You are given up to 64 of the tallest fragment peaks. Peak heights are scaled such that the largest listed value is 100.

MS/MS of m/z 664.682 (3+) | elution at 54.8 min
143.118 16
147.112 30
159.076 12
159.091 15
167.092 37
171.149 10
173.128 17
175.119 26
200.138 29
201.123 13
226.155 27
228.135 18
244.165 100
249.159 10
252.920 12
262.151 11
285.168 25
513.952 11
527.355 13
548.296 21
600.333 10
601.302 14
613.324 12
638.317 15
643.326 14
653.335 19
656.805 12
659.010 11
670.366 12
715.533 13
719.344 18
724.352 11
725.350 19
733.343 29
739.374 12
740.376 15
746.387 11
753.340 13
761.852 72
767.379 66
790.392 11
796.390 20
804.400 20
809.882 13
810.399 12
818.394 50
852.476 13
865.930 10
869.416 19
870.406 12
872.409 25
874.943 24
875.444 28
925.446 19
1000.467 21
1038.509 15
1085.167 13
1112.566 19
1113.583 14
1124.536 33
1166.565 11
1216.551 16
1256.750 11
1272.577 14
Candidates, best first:
  RGAPPSSNIEDFH(cam)GLLPK [leaning]
Labelled peaks:
143.118 16 ?
147.112 30 y1
159.076 12 ?
159.091 15 ?
167.092 37 ?
171.149 10 ?
173.128 17 ?
175.119 26 ?
200.138 29 NI-CO internal
201.123 13 ?
226.155 27 y2-H2O
228.135 18 NI internal
244.165 100 y2
249.159 10 ?
252.920 12 ?
262.151 11 ?
285.168 25 b3
513.952 11 ?
527.355 13 y5
548.296 21 b6-H2O
600.333 10 ?
601.302 14 ?
613.324 12 y10 2+
638.317 15 ?
643.326 14 ?
653.335 19 b7
656.805 12 ?
659.010 11 p-NH3 3+
670.366 12 y11 2+
715.533 13 ?
719.344 18 ?
724.352 11 b13-H2O 2+
725.350 19 ?
733.343 29 b13 2+
739.374 12 ?
740.376 15 ?
746.387 11 ?
753.340 13 b14-NH3 2+
761.852 72 b14 2+
767.379 66 b8
790.392 11 ?
796.390 20 ?
804.400 20 ?
809.882 13 b15-NH3 2+
810.399 12 ?
818.394 50 b15 2+
852.476 13 ?
865.930 10 b16-H2O 2+
869.416 19 ?
870.406 12 ?
872.409 25 ?
874.943 24 b16 2+
875.444 28 b16 2+ 13C
925.446 19 ?
1000.467 21 ?
1038.509 15 ?
1085.167 13 ?
1112.566 19 y9
1113.583 14 ?
1124.536 33 b11
1166.565 11 ?
1216.551 16 ?
1256.750 11 ?
1272.577 14 ?

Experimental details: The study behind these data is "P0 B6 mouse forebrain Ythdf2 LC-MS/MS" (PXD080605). The sample originates from Mus musculus. The study identifies proteins that interact with the m6A reader Ythdf2 in newborn (P0) mouse forebrain, and asks how m6A loss changes these interactions. Forebrain lysates from Mettl14 Nestin-Cre conditional knockout and wild-type mice were immunoprecipitated with an anti-Ythdf2 antibody or with control IgG, and the bound proteins were analysed by LC-MS/MS. The sample: strain: C57BL/6; material: forebrain; time: postnatal day 0; genotype: Mettl14 conditional knockout (Nestin-Cre); treatment: Ythdf2 antibody pull-down; extract: co-immunoprecipitation, in-gel digest. The proteins were cleaved with trypsin. Which instrument and fragmentation? Q Exactive Plus and HCD.